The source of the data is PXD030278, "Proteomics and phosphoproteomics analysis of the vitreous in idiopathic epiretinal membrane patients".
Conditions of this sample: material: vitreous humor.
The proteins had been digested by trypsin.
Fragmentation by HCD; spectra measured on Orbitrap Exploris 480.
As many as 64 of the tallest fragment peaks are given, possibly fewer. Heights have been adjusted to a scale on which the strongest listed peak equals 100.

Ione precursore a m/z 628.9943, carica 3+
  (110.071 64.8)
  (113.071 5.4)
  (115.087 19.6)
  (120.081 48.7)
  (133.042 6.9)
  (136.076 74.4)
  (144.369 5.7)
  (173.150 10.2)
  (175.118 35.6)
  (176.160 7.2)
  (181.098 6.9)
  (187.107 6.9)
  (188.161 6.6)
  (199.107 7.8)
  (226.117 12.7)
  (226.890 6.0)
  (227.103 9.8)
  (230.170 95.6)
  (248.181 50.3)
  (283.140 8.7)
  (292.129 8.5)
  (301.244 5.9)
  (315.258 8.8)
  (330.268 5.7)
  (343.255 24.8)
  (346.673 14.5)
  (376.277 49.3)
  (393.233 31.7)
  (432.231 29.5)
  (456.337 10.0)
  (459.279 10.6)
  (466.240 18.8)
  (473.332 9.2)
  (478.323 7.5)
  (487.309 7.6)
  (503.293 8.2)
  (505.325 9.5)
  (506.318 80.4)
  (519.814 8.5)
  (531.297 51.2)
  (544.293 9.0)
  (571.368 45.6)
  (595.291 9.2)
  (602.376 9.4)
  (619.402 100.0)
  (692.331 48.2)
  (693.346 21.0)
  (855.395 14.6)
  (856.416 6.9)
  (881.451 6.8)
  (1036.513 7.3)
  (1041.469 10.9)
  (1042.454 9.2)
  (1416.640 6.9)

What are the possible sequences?
[+229.1629]-YILPQGEYPEYQR
Match probability: 99%
Also possible: none close

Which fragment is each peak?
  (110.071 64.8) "?"
  (113.071 5.4) "?"
  (115.087 19.6) "?"
  (120.081 48.7) "?"
  (133.042 6.9) "?"
  (136.076 74.4) "imm(Y)"
  (144.369 5.7) "?"
  (173.150 10.2) "?"
  (175.118 35.6) "y1"
  (176.160 7.2) "?"
  (181.098 6.9) "?"
  (187.107 6.9) "?"
  (188.161 6.6) "?"
  (199.107 7.8) "?"
  (226.117 12.7) "?"
  (226.890 6.0) "?"
  (227.103 9.8) "?"
  (230.170 95.6) "tag ion"
  (248.181 50.3) "?"
  (283.140 8.7) "int PQG"
  (292.129 8.5) "?"
  (301.244 5.9) "?"
  (315.258 8.8) "?"
  (330.268 5.7) "?"
  (343.255 24.8) "?"
  (346.673 14.5) "y5²⁺"
  (376.277 49.3) "?"
  (393.233 31.7) "b1"
  (432.231 29.5) "?"
  (456.337 10.0) "?"
  (459.279 10.6) "?"
  (466.240 18.8) "y3"
  (473.332 9.2) "?"
  (478.323 7.5) "a2"
  (487.309 7.6) "?"
  (503.293 8.2) "?"
  (505.325 9.5) "?"
  (506.318 80.4) "b2"
  (519.814 8.5) "?"
  (531.297 51.2) "?"
  (544.293 9.0) "?"
  (571.368 45.6) "?"
  (595.291 9.2) "y4"
  (602.376 9.4) "?"
  (619.402 100.0) "b3"
  (692.331 48.2) "y5"
  (693.346 21.0) "?"
  (855.395 14.6) "y6"
  (856.416 6.9) "?"
  (881.451 6.8) "?"
  (1036.513 7.3) "?"
  (1041.469 10.9) "y8"
  (1042.454 9.2) "?"
  (1416.640 6.9) "?"

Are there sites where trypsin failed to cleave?
None were missed.

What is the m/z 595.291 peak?
The peak at m/z 595.291 is assigned to y4, which represents the last 4 residues (EYQR), charge 1+.